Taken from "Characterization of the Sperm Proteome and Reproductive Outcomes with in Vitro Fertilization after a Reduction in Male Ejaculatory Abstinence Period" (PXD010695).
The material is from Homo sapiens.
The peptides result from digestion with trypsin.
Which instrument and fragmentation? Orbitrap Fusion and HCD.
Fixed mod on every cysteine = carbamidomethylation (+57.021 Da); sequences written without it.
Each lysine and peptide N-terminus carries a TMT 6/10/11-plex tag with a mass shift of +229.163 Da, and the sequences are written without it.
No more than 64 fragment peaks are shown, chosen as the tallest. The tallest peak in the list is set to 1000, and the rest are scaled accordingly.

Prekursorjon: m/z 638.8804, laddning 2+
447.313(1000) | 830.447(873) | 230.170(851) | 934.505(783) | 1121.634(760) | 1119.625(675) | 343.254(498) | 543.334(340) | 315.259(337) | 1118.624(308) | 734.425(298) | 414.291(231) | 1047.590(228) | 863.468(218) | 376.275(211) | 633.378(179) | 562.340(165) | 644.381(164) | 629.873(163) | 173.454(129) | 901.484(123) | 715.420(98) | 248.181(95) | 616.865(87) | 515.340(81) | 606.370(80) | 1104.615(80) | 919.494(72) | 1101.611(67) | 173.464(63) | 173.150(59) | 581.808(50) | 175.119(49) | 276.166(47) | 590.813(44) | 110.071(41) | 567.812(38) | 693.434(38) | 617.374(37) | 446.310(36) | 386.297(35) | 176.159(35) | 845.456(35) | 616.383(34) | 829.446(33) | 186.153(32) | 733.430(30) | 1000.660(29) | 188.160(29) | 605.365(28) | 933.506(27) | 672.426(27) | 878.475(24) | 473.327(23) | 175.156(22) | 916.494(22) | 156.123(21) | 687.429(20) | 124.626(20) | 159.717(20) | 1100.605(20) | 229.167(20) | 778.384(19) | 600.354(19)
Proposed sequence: IAETADAK (99%)
PTMs: only the fixed ones
Chemical formula: C50[13C]8H99N11[15N]2O18
Calculated monoisotopic mass: 1275.7440 Da
Error: +1.7 ppm
Bonds covered: 7 of 7
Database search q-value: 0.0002
Protein match: Tektin-3 (TEKT3, Q9BXF9)
Species: Homo sapiens
Stretches of unproven order: none
Peak identities:
m/z 230.170: intact tag
m/z 315.259: a(1)
m/z 343.254: b(1)
m/z 376.275: y(1)
m/z 386.297: a(2)
m/z 414.291: b(2)
m/z 447.313: y(2)
m/z 515.340: a(3)
m/z 543.334: b(3)
m/z 562.340: y(3)
m/z 616.383: a(4)
m/z 629.873: parent-H2O++
m/z 633.378: y(4)
m/z 644.381: b(4)
m/z 687.429: a(5)
m/z 715.420: b(5)
m/z 734.425: y(5)
m/z 830.447: b(6)
m/z 845.456: y(6)-H2O
m/z 863.468: y(6)
m/z 901.484: b(7)
m/z 916.494: y(7)-H2O
m/z 934.505: y(7)